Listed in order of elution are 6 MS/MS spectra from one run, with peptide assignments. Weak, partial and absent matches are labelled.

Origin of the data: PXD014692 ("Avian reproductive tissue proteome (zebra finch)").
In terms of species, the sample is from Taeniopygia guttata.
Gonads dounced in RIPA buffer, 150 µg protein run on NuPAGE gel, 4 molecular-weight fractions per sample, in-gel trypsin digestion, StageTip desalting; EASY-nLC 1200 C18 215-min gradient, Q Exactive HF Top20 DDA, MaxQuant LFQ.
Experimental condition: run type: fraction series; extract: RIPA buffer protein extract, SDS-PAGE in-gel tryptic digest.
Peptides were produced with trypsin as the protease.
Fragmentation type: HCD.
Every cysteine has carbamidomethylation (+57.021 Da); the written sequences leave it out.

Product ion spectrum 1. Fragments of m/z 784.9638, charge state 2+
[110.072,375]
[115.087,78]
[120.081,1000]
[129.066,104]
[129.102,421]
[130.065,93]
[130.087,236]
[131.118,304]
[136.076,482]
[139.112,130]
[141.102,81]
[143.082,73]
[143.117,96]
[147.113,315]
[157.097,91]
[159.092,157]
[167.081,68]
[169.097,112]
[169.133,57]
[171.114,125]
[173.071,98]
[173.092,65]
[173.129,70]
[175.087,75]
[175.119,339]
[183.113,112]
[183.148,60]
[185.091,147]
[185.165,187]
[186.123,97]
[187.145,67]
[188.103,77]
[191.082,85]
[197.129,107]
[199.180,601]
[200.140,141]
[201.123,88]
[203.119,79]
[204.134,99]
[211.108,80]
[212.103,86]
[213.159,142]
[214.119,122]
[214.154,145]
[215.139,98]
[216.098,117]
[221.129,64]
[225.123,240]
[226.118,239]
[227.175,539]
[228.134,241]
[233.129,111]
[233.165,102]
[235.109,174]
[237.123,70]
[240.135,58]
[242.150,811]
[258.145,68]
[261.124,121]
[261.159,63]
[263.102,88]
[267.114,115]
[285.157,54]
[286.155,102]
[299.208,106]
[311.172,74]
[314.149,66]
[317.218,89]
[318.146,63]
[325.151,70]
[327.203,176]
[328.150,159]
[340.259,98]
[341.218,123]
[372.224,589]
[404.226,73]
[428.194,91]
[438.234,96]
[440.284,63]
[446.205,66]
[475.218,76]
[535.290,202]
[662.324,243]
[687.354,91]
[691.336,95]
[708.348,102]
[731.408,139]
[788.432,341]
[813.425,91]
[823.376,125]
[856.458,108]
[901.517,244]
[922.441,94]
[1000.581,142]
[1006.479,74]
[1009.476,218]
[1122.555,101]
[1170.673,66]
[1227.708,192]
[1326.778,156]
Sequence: LQVGGLVLGPVYPQK as its M+1 isotope
How sure: confident
Intensity explained: 35%
Bond coverage: 9 of 14
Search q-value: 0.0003
Fragment matches: 129.102 (y(1)-H2O), 130.087 (y(1)-NH3), 136.076 (imm. Y), 147.113 (y(1)), 214.119 (int VGG), 214.154 (a(2)), 225.123 (b(2)-NH3), 228.134 (int GGL), 242.150 (b(2)), 258.145 (y(2)-NH3), 285.157 (int QVG), 327.203 (int VGGL), 341.218 (b(3)), 372.224 (y(3)), 438.234 (b(5)-NH3), 535.290 (y(4)), 731.408 (y(6)), 788.432 (y(7)), 901.517 (y(8)), 1000.581 (y(9)), 1227.708 (y(12)), 1326.778 (y(13))

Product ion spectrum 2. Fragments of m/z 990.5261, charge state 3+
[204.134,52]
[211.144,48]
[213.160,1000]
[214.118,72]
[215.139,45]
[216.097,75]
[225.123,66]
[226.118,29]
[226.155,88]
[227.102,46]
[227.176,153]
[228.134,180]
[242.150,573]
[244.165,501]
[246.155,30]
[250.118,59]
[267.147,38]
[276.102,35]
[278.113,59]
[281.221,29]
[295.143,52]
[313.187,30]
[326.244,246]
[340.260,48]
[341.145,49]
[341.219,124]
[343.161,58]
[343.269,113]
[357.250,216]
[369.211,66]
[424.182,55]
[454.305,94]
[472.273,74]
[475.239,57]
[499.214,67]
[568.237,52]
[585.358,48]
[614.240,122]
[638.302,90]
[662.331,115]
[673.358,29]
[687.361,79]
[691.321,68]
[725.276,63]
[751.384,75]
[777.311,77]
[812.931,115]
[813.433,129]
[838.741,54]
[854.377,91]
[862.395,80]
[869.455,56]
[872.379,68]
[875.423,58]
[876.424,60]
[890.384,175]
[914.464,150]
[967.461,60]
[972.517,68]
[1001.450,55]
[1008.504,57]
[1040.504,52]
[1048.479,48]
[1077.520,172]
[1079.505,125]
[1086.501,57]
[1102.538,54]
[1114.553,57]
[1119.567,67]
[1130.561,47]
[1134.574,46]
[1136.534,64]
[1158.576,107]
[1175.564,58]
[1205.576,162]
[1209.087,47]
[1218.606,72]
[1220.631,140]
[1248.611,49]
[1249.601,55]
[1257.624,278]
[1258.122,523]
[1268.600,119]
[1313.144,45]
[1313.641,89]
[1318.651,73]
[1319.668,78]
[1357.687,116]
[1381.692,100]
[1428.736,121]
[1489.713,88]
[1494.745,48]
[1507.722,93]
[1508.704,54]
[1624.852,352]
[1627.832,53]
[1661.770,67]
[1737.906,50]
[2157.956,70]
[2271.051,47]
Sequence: LVIQPTGGGEDYLPVAHTCFNLLDLPK as its M+2 isotope
How sure: probable
Intensity explained: 46%
Bond coverage: 16 of 26
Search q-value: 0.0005
Protein match: HECT-type E3 ubiquitin transferase (HERC4, H0YZB9)
Fragment matches: 213.160 (b(2)), 216.097 (int TGG), 226.155 (y(2)-H2O), 244.165 (y(2)), 326.244 (b(3)), 341.219 (y(6)-NH3 2+), 357.250 (y(3)), 454.305 (b(4)), 472.273 (y(4)), 499.214 (int PTGGGE), 585.358 (y(5)), 812.931 (y(14) 2+), 813.433 (y(14) 2+ 13C), 869.455 (y(15) 2+), 1008.504 (y(17) 2+), 1119.567 (y(9)), 1158.576 (y(21) 2+), 1209.087 (y(22) 2+), 1220.631 (y(10)), 1248.611 (b(23) 2+), 1257.624 (y(23) 2+), 1258.122 (y(23) 2+ 13C), 1313.144 (y(24)-NH3 2+), 1313.641 (y(24)-NH3 2+ 13C), 1357.687 (y(11)), 1428.736 (y(12)), 1624.852 (y(14)), 1737.906 (y(15))

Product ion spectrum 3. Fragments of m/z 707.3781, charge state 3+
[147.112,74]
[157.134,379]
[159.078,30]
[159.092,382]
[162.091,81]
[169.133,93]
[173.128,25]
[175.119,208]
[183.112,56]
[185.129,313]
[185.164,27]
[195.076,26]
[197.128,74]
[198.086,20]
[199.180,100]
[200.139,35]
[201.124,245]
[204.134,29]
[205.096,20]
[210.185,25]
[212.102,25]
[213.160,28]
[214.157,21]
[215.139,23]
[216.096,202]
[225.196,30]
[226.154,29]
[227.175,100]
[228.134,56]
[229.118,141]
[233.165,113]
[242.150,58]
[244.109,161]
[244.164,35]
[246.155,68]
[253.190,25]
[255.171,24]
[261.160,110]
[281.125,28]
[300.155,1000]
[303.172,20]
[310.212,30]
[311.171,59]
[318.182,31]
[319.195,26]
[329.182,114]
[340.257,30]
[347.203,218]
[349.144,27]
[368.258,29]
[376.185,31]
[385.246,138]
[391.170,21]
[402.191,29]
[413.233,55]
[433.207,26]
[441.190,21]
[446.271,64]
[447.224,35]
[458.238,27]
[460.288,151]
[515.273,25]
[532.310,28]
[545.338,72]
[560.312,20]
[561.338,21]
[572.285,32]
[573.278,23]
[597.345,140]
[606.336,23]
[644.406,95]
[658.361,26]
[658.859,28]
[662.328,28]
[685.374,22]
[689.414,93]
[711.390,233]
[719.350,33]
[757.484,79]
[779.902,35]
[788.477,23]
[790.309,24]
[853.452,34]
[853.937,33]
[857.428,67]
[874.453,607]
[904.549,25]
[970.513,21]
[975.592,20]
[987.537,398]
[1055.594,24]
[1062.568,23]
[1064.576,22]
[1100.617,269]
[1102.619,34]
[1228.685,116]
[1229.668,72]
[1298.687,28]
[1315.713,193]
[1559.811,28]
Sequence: LADLFGWSQLIYNHITAR as its M+2 isotope
How sure: confident
Intensity explained: 76%
Bond coverage: 15 of 17
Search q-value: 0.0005
Protein match: Alpha-adducin (ADD1, A0A674GF07)
Fragment matches: 157.134 (a(2)), 159.092 (imm. W), 175.119 (y(1)), 185.129 (b(2)), 197.128 (int IT-H2O), 198.086 (int SQ-H2O), 199.180 (int LI-CO), 201.124 (int DL-CO), 205.096 (int FG), 214.157 (int QL-CO), 215.139 (int IT), 216.096 (int SQ), 227.175 (int LI), 229.118 (int DL), 233.165 (int LF-CO), 242.150 (int QL), 244.109 (int GW), 246.155 (y(2)), 261.160 (int LF), 300.155 (b(3)), 311.171 (int SQL-H2O), 318.182 (int LFG), 329.182 (int SQL), 347.203 (y(3)), 376.185 (int DLF), 433.207 (int DLFG), 447.224 (int ADLF), 460.288 (y(4)), 532.310 (a(5)), 560.312 (b(5)), 597.345 (y(5)), 606.336 (y(10)-NH3 2+), 658.361 (y(11) 2+), 658.859 (y(11) 2+ 13C), 711.390 (y(6)), 779.902 (y(13) 2+), 853.452 (y(14) 2+), 857.428 (y(7)-NH3), 874.453 (y(7)), 970.513 (y(8)-NH3), 987.537 (y(8)), 1100.617 (y(9)), 1228.685 (y(10)), 1298.687 (y(11)-NH3), 1315.713 (y(11))

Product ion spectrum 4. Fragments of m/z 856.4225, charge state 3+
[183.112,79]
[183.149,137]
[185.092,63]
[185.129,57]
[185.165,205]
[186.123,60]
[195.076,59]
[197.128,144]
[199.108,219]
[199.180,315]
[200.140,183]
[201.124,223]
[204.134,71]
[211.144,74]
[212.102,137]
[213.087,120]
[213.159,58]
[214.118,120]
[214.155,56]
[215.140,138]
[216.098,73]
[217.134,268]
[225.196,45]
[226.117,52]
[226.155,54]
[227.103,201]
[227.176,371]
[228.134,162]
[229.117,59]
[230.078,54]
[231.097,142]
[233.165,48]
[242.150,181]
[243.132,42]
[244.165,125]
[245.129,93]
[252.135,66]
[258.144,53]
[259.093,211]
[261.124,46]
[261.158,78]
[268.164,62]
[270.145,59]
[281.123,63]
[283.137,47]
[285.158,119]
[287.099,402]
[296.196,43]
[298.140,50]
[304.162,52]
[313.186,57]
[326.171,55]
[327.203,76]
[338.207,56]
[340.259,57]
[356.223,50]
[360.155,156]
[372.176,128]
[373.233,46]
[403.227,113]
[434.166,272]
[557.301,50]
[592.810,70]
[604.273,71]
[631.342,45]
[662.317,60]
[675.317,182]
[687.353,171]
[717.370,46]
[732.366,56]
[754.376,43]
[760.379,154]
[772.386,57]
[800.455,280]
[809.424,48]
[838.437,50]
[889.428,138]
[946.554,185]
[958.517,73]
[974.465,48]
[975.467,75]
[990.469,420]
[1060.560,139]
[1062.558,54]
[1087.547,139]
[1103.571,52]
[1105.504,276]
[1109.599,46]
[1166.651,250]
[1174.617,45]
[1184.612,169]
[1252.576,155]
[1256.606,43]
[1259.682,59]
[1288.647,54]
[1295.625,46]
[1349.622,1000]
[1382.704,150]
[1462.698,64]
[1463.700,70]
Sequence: EEIFGPVM(+15.99)AILPFDTEEEVVER as its M+2 isotope
How sure: confident
Intensity explained: 28%
Bond coverage: 13 of 21
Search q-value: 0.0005
Protein match: Aldehyde dehydrogenase 9 family member A1 (ALDH9A1, H1A3Y9)
Fragment matches: 231.097 (a(2)), 259.093 (b(2)), 304.162 (y(2)), 360.155 (int PFD), 372.176 (b(3)), 403.227 (y(3)), 631.342 (y(5)), 675.317 (y(11) 2+), 754.376 (b(7)-H2O), 760.379 (y(6)), 772.386 (b(7)), 889.428 (y(7)), 990.469 (b(9)), 1105.504 (y(9)), 1252.576 (y(10)), 1349.622 (y(11)), 1462.698 (y(12)), 1463.700 (y(12) 13C)

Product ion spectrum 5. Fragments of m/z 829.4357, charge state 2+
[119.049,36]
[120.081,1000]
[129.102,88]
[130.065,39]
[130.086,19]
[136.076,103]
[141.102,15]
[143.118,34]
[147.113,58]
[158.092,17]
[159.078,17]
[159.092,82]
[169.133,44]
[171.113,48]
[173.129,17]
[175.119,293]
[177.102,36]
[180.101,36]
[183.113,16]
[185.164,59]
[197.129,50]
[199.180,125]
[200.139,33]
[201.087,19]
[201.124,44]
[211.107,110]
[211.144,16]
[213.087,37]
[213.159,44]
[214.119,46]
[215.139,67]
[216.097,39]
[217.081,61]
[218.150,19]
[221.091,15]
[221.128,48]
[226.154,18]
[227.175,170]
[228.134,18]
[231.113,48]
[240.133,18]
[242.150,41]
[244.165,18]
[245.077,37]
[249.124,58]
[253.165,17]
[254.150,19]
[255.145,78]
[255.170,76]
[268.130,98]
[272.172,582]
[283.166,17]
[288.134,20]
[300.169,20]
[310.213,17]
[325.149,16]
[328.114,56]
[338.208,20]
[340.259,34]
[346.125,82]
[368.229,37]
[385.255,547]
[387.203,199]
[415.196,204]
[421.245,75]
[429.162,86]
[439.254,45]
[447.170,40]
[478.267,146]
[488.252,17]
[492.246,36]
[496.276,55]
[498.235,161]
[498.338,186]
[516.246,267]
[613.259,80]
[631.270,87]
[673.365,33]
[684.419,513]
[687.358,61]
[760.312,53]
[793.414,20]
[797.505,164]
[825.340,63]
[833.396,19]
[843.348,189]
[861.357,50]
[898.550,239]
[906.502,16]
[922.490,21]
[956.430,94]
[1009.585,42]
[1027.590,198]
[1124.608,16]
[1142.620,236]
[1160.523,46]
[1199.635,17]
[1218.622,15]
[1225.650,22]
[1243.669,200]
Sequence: LN(-17.03)GFTDETIWILPR
How sure: likely
Fragment matches: 120.081 (imm. F), 158.092 (y(1)-NH3), 159.092 (imm. W), 175.119 (y(1)), 183.113 (a(2)), 197.129 (int TI-H2O), 199.180 (int IL-CO), 211.107 (b(2)), 211.144 (int LP), 215.139 (int TI), 217.081 (int TD), 221.128 (int FT-CO), 227.175 (int IL), 231.113 (int FT-H2O), 240.133 (a(3)), 245.077 (int DE), 249.124 (int FT), 255.145 (y(2)-NH3), 268.130 (b(3)), 272.172 (y(2)), 300.169 (int IW), 328.114 (int TDE-H2O), 346.125 (int TDE), 368.229 (y(3)-NH3), 385.255 (y(3)), 387.203 (a(4)), 415.196 (b(4)), 447.170 (int TDET), 488.252 (a(5)), 498.235 (b(5)-H2O), 498.338 (y(4)), 516.246 (b(5)), 613.259 (b(6)-H2O), 631.270 (b(6)), 684.419 (y(5)), 687.358 (y(11)-NH3 2+), 760.312 (b(7)), 797.505 (y(6)), 843.348 (b(8)-H2O), 861.357 (b(8)), 898.550 (y(7)), 956.430 (b(9)-H2O), 1009.585 (y(8)-H2O), 1027.590 (y(8)), 1124.608 (y(9)-H2O), 1142.620 (y(9)), 1160.523 (b(10)), 1225.650 (y(10)-H2O), 1243.669 (y(10))

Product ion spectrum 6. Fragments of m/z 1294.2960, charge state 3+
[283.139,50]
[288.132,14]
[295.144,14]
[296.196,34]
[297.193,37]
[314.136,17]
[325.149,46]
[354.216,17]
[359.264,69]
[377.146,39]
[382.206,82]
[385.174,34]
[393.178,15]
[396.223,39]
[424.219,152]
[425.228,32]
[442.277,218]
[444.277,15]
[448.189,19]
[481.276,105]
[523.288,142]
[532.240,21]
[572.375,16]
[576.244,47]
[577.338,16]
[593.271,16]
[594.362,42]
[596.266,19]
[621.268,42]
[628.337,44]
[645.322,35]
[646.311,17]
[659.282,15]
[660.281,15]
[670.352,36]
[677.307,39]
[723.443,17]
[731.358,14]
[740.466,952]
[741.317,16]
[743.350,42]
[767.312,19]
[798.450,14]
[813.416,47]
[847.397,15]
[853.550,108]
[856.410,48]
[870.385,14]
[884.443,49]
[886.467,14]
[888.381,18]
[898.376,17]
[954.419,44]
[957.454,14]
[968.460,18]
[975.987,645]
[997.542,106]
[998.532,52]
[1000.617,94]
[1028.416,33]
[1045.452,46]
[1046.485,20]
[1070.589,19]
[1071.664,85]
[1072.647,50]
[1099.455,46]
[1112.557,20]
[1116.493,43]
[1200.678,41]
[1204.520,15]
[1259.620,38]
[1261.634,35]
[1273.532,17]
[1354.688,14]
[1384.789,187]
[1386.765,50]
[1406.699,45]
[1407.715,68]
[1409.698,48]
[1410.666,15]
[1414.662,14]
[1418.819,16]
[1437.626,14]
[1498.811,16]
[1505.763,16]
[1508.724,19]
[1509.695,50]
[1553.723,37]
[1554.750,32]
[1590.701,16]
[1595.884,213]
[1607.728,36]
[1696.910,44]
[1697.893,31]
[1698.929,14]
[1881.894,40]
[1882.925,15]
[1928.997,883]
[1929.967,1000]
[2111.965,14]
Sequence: MLDNFYNFASSFAVTQAQM(+15.99)TPNPSEAFIPANVVLK as its M+2 isotope
How sure: probable
Other contenders: MLDNFYNFASSFAVTQAQ(+0.98)M(+15.99)TPNPSEAFIPANVVLK as its M+1 isotope (unlikely); MLDNFYNFASSFAVTQ(+0.98)AQM(+15.99)TPNPSEAFIPANVVLK as its M+1 isotope (unlikely)
The extra dalton could be deamidation or an isotope peak.
Intensity explained: 37%
Bond coverage: 17 of 34
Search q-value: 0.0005
Fragment matches, assuming the first: 283.139 (int PAN), 314.136 (int PSE), 359.264 (y(3)), 377.146 (int DNF), 382.206 (int PANV), 385.174 (int PSEA), 393.178 (int FASS), 396.223 (int IPAN), 448.189 (int AQM(+15.99)T), 481.276 (int PANVV), 532.240 (int PSEAF), 572.375 (y(5)), 593.271 (a(5)), 594.362 (int PANVVL), 596.266 (int PNPSEA), 621.268 (b(5)), 645.322 (int PSEAFI), 723.443 (y(7)-NH3), 740.466 (y(7)), 767.312 (b(6)-NH3), 798.450 (y(15) 2+), 853.550 (y(8)), 870.385 (a(7)), 898.376 (b(7)), 1000.617 (y(9)), 1028.416 (b(8)-NH3), 1045.452 (b(8)), 1071.664 (y(10)), 1099.455 (b(9)-NH3), 1116.493 (b(9)), 1200.678 (y(11)), 1273.532 (b(11)-NH3), 1384.789 (y(13)), 1437.626 (b(12)), 1498.811 (y(14)), 1590.701 (b(14)-NH3), 1595.884 (y(15)), 1607.728 (b(14)), 1696.910 (y(16))